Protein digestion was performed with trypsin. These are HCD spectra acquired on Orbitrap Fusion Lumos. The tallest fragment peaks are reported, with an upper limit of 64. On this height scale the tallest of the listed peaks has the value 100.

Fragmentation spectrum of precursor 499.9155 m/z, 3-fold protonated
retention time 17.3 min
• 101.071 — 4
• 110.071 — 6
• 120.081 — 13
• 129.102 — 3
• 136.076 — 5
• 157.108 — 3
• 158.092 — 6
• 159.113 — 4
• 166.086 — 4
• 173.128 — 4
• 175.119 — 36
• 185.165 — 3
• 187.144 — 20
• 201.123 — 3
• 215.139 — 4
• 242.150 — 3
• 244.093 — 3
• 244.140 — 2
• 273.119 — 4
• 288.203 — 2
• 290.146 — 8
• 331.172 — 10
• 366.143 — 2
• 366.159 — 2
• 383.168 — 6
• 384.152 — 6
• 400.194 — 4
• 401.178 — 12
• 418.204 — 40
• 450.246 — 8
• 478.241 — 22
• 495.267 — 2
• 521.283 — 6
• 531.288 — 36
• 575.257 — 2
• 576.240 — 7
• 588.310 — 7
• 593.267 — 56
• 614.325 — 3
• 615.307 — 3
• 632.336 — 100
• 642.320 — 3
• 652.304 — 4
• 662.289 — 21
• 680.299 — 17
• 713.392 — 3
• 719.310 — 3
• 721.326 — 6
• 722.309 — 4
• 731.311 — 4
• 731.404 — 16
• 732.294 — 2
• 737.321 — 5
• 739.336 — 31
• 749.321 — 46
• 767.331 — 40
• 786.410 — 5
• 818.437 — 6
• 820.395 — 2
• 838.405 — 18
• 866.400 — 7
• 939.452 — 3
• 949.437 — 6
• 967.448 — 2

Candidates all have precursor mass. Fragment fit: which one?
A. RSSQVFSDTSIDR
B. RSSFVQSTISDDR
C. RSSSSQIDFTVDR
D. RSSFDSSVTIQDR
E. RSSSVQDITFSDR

(D)
Matched ions (b and y): 4 for A, 5 for B, 5 for C, 15 for D and 5 for E.

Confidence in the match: high
Peaks accounted for: 101.071 [imm(Q)], 120.081 [imm(F)], 157.108 [y_1-H2O], 158.092 [y_1-NH3], 173.128 [internal VT-CO], 175.119 [y_1], 187.144 [internal TI-CO], 201.123 [internal VT], 215.139 [internal TI], 242.150 [internal IQ], 244.093 [internal QD], 244.140 [b_2], 273.119 [y_2-NH3], 290.146 [y_2], 331.172 [b_3], 400.194 [y_3-H2O], 401.178 [y_3-NH3], 418.204 [y_3], 450.246 [a_4], 478.241 [b_4], 531.288 [y_4], 575.257 [b_5-H2O], 576.240 [b_5-NH3], 593.267 [b_5], 614.325 [y_5-H2O], 615.307 [y_5-NH3], 632.336 [y_5], 652.304 [a_6], 662.289 [b_6-H2O], 680.299 [b_6], 713.392 [y_6-H2O], 731.404 [y_6], 739.336 [a_7], 749.321 [b_7-H2O], 767.331 [b_7], 818.437 [y_7], 838.405 [a_8], 866.400 [b_8], 939.452 [a_9], 949.437 [b_9-H2O], 967.448 [b_9]